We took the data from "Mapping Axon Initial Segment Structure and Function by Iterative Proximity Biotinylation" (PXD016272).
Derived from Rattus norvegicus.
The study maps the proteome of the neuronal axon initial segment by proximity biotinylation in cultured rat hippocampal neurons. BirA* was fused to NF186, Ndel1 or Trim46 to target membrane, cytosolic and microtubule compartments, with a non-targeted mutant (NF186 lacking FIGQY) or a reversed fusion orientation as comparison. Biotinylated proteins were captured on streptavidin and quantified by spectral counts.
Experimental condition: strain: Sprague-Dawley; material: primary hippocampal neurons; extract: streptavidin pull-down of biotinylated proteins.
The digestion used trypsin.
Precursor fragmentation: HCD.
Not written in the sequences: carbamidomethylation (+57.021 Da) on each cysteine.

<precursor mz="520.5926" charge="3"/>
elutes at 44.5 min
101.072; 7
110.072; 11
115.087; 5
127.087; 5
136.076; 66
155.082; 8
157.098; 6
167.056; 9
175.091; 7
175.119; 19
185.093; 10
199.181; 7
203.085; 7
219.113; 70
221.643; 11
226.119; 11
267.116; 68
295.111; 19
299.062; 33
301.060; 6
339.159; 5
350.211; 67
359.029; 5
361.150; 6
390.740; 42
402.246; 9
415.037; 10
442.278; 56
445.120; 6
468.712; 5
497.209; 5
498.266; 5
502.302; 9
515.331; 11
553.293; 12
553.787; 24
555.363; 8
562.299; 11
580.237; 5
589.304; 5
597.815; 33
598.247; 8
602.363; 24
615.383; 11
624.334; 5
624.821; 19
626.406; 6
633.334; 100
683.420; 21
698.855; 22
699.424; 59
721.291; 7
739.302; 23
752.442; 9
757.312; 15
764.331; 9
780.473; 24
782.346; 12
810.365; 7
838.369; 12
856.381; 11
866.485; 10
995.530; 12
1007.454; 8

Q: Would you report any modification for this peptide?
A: No, none.

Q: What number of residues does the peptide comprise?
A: Residue count: 13.

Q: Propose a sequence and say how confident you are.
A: YMAAQENHLEVVR [99%]

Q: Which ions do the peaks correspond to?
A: 175.119 (y1+), 502.302 (y4+), 615.383 (y5+), 752.442 (y6+), 866.485 (y7+), 995.530 (y8+), 498.266 (y8++), 562.299 (y9++), 597.815 (y10++), 633.334 (y11++), 698.855 (y12++), 295.111 (b2+), 553.293 (y9-H2O++), 553.787 (y9-NH3++), 589.304 (y10-NH3++), 624.334 (y11-H2O++), 624.821 (y11-NH3++), 267.116 (a2+), 175.091 (MA-CO internal), 203.085 (MA internal), 101.072 (imm. Q), 110.072 (imm. H), 136.076 (imm. Y)

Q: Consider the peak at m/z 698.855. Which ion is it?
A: Ion: y12++. m/z: 698.855. Corresponds to the last 12 residues (MAAQENHLEVVR), charge 2+.

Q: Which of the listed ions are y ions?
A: y1, y4, y5, y6, y7, y8, y9, y10, y11 and y12.

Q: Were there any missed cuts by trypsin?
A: No site was missed.

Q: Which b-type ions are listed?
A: b2.